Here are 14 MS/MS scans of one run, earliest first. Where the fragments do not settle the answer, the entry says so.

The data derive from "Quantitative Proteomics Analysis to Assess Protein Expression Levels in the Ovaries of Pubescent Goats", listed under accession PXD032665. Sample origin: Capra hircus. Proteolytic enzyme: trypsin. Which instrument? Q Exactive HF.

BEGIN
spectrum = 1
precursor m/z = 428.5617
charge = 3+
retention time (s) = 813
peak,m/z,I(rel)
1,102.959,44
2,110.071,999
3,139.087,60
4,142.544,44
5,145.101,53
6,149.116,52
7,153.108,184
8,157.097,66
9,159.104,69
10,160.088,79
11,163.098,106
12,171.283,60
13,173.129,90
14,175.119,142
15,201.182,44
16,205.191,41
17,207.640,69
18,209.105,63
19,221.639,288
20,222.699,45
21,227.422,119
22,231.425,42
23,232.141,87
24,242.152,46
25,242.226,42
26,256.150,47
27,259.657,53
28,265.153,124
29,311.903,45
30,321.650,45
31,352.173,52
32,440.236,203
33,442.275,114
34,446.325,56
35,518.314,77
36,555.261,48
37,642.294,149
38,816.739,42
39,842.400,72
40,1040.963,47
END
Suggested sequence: (+304.21)-HSISDAHGR
Confidence in the match: probable
Runners-up: none found
Theoretical neutral mass: 1282.6685 Da
Precursor error: -4.1 ppm
Cleavages seen: 7 of 8
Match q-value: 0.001
Fragment assignments:
110.071	immonium H
175.119	y1
221.639	b1^2
232.141	y2
256.150	b2-H2O^2
265.153	b2^2
321.650	y6^2
352.173	y3-NH3
440.236	y4
442.275	b1
555.261	y5
642.294	y6
842.400	y8

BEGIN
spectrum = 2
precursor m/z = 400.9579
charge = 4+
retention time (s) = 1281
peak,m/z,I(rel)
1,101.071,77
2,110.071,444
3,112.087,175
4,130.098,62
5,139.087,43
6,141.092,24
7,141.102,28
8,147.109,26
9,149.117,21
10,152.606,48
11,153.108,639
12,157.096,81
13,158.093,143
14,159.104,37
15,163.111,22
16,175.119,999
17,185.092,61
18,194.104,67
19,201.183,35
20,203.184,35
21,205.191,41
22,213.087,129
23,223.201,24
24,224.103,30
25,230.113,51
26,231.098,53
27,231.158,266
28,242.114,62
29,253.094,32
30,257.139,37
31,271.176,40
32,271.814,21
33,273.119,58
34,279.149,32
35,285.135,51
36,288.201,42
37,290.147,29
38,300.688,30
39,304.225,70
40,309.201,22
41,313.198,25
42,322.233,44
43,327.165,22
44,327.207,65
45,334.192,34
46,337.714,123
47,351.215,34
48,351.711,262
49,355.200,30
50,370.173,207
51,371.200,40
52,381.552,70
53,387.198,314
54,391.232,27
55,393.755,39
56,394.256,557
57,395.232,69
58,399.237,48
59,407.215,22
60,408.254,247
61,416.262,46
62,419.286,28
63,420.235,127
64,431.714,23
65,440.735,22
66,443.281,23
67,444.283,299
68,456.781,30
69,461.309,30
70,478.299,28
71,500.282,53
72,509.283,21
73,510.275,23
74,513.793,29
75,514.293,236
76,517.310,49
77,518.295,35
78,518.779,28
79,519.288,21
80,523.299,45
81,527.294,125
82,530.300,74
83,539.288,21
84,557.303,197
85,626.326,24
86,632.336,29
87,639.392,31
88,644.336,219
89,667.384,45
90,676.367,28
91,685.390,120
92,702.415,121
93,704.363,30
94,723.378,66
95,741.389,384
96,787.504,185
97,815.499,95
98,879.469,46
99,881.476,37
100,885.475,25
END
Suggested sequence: (+304.21)-DHFHQDTQLR
Confidence in the match: secure
Runners-up: none found
Theoretical neutral mass: 1599.8061 Da
Precursor error: -2.2 ppm
Cleavages seen: 8 of 9
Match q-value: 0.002
Fragment assignments:
101.071	immonium Q
110.071	immonium H
112.087	immonium R-NH3
158.093	y1-NH3
175.119	y1
271.176	y2-NH3
279.149	b2^2
288.201	y2
399.237	y3-NH3
416.262	y3
420.235	b1
500.282	y4-NH3
517.310	y4
539.288	b2-H2O
557.303	b2
632.336	y5
676.367	a3
704.363	b3
Probable co-eluting peptide: (+304.21)-RPSGIPDR, charge 3, m/z 401.23; its peaks: y2 290.147, y3 387.198, y6 644.336, b4 702.415, y7 741.389, b5 815.499

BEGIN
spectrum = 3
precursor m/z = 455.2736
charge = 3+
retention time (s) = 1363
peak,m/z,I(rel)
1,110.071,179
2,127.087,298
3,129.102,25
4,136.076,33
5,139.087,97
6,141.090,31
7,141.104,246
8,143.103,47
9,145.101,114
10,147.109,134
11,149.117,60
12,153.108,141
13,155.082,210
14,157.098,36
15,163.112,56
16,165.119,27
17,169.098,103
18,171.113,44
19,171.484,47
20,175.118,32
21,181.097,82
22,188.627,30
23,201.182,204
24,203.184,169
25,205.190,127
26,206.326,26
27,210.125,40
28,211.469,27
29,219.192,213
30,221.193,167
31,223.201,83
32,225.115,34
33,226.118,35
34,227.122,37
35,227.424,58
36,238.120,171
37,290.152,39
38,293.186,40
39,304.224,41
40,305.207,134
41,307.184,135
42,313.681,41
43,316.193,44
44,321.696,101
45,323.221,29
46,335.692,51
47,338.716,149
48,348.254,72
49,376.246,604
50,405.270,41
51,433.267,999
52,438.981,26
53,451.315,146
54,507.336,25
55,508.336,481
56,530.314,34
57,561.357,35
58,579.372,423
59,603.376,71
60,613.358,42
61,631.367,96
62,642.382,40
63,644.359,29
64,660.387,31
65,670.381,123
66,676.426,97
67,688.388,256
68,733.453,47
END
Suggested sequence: unassigned

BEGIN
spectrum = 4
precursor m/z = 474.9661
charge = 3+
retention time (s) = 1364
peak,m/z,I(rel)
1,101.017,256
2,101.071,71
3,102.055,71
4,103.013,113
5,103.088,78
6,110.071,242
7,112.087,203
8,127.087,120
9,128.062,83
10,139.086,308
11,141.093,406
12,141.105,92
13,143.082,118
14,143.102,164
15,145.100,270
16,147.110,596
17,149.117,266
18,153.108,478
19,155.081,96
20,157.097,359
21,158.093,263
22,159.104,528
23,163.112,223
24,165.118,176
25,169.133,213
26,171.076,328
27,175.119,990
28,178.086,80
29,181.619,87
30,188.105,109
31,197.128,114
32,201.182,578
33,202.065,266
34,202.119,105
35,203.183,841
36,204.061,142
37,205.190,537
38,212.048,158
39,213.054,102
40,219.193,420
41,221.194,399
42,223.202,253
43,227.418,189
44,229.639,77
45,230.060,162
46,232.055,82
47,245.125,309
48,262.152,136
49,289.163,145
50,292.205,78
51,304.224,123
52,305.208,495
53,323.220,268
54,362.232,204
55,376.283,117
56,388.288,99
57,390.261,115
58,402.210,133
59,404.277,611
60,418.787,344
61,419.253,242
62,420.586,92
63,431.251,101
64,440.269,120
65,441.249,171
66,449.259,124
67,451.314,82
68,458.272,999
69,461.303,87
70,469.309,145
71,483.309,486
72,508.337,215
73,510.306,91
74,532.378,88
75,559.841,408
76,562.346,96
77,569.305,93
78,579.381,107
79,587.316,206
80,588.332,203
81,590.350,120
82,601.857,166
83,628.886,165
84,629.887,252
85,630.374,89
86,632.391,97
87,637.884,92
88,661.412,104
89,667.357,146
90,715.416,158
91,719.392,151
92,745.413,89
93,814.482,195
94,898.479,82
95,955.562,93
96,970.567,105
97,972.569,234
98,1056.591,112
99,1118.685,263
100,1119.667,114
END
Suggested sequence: (+304.21)-VK(+304.21)EPVSR
Confidence in the match: uncertain
Runners-up: none found
Fragment assignments:
102.055	immonium E
112.087	immonium R-NH3
158.093	y1-NH3
175.119	y1
229.639	y4^2
245.125	y2-NH3
262.152	y2
376.283	a1
404.277	b1
418.787	b2^2
440.269	y4-H2O
441.249	y4-NH3
458.272	y4
483.309	b3^2
510.306	y6^2
569.305	y5-H2O
587.316	y5

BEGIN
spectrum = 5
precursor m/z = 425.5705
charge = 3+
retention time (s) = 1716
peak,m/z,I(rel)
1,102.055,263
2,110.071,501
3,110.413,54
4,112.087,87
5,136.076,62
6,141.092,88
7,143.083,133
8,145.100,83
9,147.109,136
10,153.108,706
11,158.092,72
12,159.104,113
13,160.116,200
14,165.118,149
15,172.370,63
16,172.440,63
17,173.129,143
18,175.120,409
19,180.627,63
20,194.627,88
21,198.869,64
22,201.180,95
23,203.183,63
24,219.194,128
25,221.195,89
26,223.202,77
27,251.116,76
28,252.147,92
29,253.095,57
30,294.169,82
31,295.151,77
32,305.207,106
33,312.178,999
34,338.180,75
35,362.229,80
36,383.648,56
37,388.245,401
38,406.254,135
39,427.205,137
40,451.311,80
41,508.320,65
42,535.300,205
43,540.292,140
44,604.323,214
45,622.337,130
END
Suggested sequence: (+304.21)-TESLLDHR
Confidence in the match: secure
Runners-up: none found
Theoretical neutral mass: 1273.6933 Da
Precursor error: -2.9 ppm
Cleavages seen: 6 of 7
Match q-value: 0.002
Fragment assignments:
102.055	immonium E
110.071	immonium H
112.087	immonium R-NH3
158.092	y1-NH3
175.120	y1
253.095	DH internal
294.169	y2-H2O
295.151	y2-NH3
312.178	y2
427.205	y3
535.300	b2
540.292	y4
604.323	b3-H2O
622.337	b3

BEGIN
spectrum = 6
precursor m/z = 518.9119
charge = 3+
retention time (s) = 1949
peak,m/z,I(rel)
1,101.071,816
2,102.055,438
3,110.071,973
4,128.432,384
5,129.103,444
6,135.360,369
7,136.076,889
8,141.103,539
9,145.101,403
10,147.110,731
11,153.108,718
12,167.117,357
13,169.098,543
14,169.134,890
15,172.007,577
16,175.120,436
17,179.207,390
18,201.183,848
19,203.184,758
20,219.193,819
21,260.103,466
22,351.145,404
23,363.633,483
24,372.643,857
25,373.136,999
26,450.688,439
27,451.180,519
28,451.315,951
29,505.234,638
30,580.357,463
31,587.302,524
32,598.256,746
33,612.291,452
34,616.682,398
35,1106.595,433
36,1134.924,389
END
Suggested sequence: none found

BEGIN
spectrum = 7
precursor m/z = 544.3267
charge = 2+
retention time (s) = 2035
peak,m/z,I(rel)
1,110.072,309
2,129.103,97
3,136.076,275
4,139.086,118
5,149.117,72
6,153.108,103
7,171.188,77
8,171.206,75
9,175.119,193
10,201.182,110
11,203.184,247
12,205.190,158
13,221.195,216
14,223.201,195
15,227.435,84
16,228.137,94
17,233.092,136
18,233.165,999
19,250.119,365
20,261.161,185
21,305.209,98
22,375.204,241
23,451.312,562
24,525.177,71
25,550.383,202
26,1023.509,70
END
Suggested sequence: unknown

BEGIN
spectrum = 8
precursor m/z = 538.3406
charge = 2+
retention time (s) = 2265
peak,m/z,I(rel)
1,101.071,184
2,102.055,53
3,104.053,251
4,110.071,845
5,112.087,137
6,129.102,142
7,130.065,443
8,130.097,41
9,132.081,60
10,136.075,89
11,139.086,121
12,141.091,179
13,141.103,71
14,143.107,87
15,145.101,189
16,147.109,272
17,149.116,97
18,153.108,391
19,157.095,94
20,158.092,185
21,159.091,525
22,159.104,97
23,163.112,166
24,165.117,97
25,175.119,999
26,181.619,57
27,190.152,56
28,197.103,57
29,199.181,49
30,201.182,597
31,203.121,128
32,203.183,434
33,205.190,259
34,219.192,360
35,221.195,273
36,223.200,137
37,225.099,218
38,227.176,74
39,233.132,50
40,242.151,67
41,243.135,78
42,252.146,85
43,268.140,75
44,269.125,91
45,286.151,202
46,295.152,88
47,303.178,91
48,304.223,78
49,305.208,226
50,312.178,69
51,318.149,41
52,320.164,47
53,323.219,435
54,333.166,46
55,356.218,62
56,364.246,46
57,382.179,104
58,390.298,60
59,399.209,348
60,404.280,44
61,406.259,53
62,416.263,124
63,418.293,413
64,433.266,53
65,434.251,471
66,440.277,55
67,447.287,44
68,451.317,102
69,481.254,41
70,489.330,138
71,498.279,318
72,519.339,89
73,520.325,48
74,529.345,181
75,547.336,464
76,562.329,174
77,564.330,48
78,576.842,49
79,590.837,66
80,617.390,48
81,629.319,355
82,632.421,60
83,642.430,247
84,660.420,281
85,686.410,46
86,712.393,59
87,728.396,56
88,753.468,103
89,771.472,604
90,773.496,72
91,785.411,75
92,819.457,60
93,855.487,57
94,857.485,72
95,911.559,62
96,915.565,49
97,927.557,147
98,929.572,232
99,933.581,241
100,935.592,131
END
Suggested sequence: (+304.21)-ELLIAGR
Confidence in the match: outside chance
Runners-up: (+304.21)-ELLLAGR (outside chance)
The I/L forms fit the peaks equally well.
Fragment assignments (best match):
102.055	immonium E
112.087	immonium R-NH3
158.092	y1-NH3
175.119	y1
242.151	IAG internal
286.151	y3-NH3
303.178	y3
406.259	a1
416.263	y4
434.251	b1
519.339	a2
529.345	y5
547.336	b2
632.421	a3
642.430	y6
660.420	b3
773.496	b4

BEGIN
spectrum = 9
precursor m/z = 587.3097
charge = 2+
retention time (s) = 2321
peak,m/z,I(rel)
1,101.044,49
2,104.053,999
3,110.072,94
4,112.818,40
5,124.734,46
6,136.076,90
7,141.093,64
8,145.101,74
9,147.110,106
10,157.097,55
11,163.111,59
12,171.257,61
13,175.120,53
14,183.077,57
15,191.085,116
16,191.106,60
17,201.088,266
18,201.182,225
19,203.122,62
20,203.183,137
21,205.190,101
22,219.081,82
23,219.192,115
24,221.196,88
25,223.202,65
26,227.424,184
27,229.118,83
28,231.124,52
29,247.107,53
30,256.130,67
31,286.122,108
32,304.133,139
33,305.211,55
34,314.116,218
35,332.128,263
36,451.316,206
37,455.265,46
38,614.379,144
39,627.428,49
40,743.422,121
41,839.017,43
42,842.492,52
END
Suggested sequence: (+42.01)-ASMVEYK(+304.21)
Confidence in the match: probable
Runners-up: none found
Theoretical neutral mass: 1172.6054 Da
Precursor error: -0.5 ppm
Cleavages seen: 5 of 6
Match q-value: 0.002
Fragment assignments:
104.053	immonium M
136.076	immonium Y
183.077	b2-H2O
191.085	SM-CO internal
201.088	b2
219.081	SM internal
229.118	VE internal
304.133	a3
305.211	whole tag
314.116	b3-H2O
332.128	b3
451.316	y1
614.379	y2
743.422	y3
842.492	y4

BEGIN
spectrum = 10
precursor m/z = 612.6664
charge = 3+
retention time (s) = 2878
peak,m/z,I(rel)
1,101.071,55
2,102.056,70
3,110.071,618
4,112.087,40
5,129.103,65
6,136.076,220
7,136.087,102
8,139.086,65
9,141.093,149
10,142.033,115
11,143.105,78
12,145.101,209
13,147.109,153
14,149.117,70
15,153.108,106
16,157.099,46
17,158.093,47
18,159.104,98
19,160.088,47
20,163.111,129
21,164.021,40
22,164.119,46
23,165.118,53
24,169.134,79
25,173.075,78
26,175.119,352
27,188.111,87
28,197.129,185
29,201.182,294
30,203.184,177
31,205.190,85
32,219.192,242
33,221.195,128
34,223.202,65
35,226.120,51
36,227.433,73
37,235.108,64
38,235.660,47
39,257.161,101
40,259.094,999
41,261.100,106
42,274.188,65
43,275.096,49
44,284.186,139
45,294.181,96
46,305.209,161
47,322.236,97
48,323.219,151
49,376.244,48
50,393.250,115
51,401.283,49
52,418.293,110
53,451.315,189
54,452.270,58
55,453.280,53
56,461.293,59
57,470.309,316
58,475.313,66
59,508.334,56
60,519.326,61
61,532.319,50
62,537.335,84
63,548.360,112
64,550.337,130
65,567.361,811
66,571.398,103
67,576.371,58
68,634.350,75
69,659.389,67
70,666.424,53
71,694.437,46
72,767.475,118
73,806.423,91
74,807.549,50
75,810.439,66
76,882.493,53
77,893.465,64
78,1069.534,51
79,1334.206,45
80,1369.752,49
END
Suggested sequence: no confident match

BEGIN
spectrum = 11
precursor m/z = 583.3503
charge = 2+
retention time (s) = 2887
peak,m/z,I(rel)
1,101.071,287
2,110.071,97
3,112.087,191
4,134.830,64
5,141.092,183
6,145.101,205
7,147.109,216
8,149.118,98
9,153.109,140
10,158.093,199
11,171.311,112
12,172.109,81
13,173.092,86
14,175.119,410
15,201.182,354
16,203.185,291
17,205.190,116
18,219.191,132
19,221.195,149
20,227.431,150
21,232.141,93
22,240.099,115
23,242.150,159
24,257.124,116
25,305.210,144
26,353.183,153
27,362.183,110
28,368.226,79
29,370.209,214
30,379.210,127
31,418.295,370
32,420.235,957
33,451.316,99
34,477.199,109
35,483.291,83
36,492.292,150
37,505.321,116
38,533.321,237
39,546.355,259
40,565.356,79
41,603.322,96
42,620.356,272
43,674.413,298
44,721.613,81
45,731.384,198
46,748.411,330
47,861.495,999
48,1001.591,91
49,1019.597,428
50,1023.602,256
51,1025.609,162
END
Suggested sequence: (+304.21)-LQQLFGR
Confidence in the match: probable
Runners-up: none found
Theoretical neutral mass: 1164.6922 Da
Precursor error: -5.3 ppm
Cleavages seen: 6 of 6
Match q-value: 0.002
Fragment assignments:
101.071	immonium Q
112.087	immonium R-NH3
158.093	y1-NH3
175.119	y1
232.141	y2
362.183	y3-NH3
370.209	QQL internal
379.210	y3
418.295	b1
492.292	y4
546.355	b2
603.322	y5-NH3
620.356	y5
674.413	b3
731.384	y6-NH3
748.411	y6

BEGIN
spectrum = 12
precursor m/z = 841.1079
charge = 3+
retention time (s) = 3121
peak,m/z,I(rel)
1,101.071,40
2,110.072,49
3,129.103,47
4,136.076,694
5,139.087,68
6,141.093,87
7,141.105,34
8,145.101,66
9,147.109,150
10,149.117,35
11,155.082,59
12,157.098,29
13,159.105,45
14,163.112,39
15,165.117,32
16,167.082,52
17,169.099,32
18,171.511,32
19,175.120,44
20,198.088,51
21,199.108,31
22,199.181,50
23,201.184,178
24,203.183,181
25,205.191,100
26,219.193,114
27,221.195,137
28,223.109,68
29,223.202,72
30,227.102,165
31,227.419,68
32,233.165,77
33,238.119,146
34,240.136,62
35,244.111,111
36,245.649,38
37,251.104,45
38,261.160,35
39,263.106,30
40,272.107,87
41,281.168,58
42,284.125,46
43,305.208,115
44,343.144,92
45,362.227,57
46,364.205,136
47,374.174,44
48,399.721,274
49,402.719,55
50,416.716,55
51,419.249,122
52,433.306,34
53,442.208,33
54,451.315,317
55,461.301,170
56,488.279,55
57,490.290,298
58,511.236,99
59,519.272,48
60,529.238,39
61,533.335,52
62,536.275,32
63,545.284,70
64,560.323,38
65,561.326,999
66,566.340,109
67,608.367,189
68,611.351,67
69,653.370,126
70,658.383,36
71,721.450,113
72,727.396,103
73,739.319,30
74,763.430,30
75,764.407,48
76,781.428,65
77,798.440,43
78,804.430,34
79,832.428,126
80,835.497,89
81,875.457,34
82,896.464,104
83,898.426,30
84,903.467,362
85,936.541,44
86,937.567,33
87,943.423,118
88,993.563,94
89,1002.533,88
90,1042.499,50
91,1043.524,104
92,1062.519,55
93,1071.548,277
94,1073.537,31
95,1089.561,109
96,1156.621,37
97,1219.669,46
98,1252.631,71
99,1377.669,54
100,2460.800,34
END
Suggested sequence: (+304.21)-GVFINTGPEFLVGC(+57.02)DC(+57.02)K(+304.21)
Confidence in the match: probable
Runners-up: none found
Theoretical neutral mass: 2520.2966 Da
Precursor error: +2.1 ppm
Cleavages seen: 11 of 16
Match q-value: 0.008
Fragment assignments:
433.306	a2
451.315	y1
461.301	b2
608.367	b3
611.351	y2
721.450	b4
835.497	b5
936.541	b6
943.423	y5
993.563	b7
1042.499	y6
1219.669	b9

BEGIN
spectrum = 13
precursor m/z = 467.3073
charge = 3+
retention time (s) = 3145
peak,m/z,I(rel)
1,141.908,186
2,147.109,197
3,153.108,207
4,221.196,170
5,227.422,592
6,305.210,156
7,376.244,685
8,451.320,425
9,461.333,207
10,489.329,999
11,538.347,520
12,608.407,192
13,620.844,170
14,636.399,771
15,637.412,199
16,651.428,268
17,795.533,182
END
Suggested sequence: (+304.21)-ALFLLSK(+304.21)
Confidence in the match: probable
Runners-up: none found
Theoretical neutral mass: 1398.9060 Da
Precursor error: -4.2 ppm
Cleavages seen: 6 of 6
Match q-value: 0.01
Fragment assignments:
305.210	whole tag
376.244	b1
451.320	y1
461.333	a2
489.329	b2
538.347	y2
608.407	a3
636.399	b3
651.428	y3

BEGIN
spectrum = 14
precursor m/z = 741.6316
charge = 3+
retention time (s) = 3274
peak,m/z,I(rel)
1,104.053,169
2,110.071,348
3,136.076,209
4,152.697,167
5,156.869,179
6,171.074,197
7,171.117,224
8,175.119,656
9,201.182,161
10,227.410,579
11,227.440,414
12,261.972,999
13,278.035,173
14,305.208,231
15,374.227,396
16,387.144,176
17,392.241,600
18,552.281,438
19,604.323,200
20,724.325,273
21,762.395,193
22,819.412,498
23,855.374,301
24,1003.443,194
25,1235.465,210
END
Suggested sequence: not identified